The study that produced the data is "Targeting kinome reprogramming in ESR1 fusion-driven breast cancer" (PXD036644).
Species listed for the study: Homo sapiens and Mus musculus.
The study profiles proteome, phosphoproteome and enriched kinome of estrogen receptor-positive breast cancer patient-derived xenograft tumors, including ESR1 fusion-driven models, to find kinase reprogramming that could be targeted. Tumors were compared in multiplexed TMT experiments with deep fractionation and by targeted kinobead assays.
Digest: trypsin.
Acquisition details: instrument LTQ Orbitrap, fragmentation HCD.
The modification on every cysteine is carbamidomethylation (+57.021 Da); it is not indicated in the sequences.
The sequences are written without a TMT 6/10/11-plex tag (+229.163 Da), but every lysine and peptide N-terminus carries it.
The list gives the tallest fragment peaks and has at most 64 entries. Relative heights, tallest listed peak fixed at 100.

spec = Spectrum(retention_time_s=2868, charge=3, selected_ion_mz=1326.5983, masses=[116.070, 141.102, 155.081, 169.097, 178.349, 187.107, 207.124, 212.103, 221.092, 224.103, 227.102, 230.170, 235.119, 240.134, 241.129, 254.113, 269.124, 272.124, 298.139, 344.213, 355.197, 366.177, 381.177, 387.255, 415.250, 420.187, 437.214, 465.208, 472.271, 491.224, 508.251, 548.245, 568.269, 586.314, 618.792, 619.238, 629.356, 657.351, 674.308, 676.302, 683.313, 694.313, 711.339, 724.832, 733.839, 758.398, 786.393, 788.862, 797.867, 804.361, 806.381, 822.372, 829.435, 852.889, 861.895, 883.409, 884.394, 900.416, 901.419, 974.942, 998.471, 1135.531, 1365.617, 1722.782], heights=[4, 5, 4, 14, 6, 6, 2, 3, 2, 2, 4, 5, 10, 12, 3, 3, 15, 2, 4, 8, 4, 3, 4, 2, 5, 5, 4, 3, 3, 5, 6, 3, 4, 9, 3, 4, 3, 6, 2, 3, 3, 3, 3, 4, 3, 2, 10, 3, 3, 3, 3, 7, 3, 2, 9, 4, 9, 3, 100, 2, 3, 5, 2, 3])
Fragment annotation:
m/z 116.070: y1 +P
m/z 187.107: y2 +A
m/z 355.197: y4 +PA
m/z 344.213: b1 +N
m/z 415.250: b2 +A
m/z 472.271: b3 +G
m/z 586.314: b4 +N
m/z 657.351: b5 +A
m/z 786.393: b6 +E
m/z 901.419: b7 +D
m/z 998.471: b8 +P
m/z 1135.531: b9 +H
m/z 568.269: b9++
m/z 618.792: b10++ +T
m/z 1365.617: b11 +E
m/z 683.313: b11++
m/z 733.839: b12++ +T
m/z 797.867: b13++ +Q
m/z 1722.782: b14 +Q
m/z 861.895: b14++
m/z 974.942: b16++ +PE
m/z 169.097: y2-H2O
m/z 240.134: y3-H2O
m/z 883.409: b7-H2O
m/z 884.394: b7-NH3
m/z 674.308: b11-H2O++
m/z 724.832: b12-H2O++
m/z 788.862: b13-H2O++
m/z 852.889: b14-H2O++
m/z 387.255: a2
m/z 629.356: a5
m/z 758.398: a6
m/z 155.081: internal PG
m/z 207.124: internal PH-CO
m/z 212.103: internal NP
m/z 227.102: internal PE
m/z 235.119: internal PH
m/z 254.113: internal PSS-H2O
m/z 269.124: internal PGN
m/z 272.124: internal PSS
m/z 298.139: internal PEA
m/z 366.177: internal PGNP
m/z 437.214: internal PGNPA
m/z 465.208: internal PHTE
m/z 508.251: internal PGNPAA
m/z 619.238: internal PSSMTD
m/z 694.313: internal PHTETQ
m/z 230.170: intact tag
Hits:
1. NAGNAEDPHTETQQPEATAAATSNPSSMTDTPGNPAAP (fairly confident)
Modifications: only the fixed ones
Share of listed intensity explained: 85%
Bonds covered: 18 of 37
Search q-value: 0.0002
Protein match: BAG family molecular chaperone regulator 3 (BAG3, O95817)
Protein positions: 538-575
Organism: Homo sapiens
Residues the ladder does not order: P15-E16, A17-N34, P35-A36